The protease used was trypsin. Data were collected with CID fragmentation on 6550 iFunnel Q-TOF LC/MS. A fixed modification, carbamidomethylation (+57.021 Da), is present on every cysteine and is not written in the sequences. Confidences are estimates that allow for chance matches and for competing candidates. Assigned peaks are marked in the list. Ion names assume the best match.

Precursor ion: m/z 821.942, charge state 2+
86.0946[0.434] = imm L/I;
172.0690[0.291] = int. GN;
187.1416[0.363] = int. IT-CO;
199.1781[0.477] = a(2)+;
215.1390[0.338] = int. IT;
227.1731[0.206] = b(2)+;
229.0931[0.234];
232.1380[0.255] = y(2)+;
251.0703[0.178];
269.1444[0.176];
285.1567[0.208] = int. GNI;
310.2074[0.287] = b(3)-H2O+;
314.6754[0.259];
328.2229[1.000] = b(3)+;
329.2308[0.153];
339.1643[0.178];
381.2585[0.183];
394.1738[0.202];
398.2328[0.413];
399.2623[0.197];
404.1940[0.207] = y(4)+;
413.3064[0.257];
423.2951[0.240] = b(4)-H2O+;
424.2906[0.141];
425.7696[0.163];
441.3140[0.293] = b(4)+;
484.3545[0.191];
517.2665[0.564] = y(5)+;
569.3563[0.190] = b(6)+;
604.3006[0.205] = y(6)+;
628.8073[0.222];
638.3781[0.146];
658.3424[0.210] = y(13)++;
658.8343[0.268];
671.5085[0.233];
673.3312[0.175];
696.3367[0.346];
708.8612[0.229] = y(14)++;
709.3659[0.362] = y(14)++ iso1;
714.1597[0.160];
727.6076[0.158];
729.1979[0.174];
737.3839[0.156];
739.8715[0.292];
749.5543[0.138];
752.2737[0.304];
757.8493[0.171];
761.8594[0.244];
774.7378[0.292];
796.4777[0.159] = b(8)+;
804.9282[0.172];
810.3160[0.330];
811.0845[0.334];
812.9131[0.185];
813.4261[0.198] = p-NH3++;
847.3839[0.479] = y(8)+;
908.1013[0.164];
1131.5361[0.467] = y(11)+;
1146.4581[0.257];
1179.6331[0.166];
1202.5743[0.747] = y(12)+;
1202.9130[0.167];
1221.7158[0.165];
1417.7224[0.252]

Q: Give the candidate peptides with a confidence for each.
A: LITIAGNINESLGDGR (99%)